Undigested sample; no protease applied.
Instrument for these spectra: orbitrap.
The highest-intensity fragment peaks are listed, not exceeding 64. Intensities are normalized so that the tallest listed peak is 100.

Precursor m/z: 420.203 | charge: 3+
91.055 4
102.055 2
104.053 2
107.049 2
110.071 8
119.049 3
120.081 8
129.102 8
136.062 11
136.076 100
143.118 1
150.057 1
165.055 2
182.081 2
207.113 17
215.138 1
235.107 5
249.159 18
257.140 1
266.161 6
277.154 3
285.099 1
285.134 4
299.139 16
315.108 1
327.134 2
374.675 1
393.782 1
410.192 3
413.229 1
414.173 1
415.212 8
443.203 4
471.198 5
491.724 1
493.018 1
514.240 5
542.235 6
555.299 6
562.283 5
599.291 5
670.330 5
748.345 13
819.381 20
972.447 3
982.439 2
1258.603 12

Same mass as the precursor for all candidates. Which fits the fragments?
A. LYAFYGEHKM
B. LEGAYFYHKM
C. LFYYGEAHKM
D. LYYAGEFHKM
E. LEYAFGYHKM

The peptide is LYYAGEFHKM (D). Count of matched b and y ions: 5 for A, 2 for B, 2 for C, 10 for D and 2 for E.

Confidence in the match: 99%
Peaks accounted for:
102.055,imm(E)
104.053,imm(M)
110.071,imm(H)
120.081,imm(F)
136.076,imm(Y)
150.057,y1
207.113,internal YA-CO
235.107,internal YA
249.159,a2
257.140,internal FH-CO
266.161,internal HK
277.154,b2
285.134,internal FH
299.139,internal YY-CO
327.134,internal YY
374.675,y6++
410.192,y7++
413.229,internal FHK
414.173,internal EFH
415.212,y3
471.198,internal GEFH
491.724,y8++
562.283,y4
748.345,y6
819.381,y7
982.439,y8